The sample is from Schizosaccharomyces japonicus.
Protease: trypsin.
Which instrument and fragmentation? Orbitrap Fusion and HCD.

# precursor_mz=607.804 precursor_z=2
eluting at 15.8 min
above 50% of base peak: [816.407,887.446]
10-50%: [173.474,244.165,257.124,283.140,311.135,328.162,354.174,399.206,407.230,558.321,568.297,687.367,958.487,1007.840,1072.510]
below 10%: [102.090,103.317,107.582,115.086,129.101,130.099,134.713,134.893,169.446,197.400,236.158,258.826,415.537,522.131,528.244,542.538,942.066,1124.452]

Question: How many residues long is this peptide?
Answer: 12 amino acid residues.

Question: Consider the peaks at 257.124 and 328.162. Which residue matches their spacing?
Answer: Gap: 71.038 | Match: alanine (A) | Residue mass: 71.037

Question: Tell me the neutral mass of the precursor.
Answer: Neutral mass: 1213.593 Da; formula: (m/z − 1.00728) × 2.

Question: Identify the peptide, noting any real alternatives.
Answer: AANAAEESQVPK [99%]

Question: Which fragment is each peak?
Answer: 115.086 a2, 129.101 y1-H2O, 244.165 y2, 257.124 b3, 311.135 b4-NH3, 328.162 b4, 528.244 b6, 558.321 y5, 687.367 y6, 816.407 y7, 887.446 y8, 958.487 y9

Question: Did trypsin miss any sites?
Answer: No.

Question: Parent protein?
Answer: GTP cyclohydrolase II (urg1, B6K7J7), residues 19 to 30.

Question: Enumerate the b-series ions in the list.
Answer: b3, b4 and b6.

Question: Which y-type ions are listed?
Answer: y2, y5, y6, y7, y8 and y9.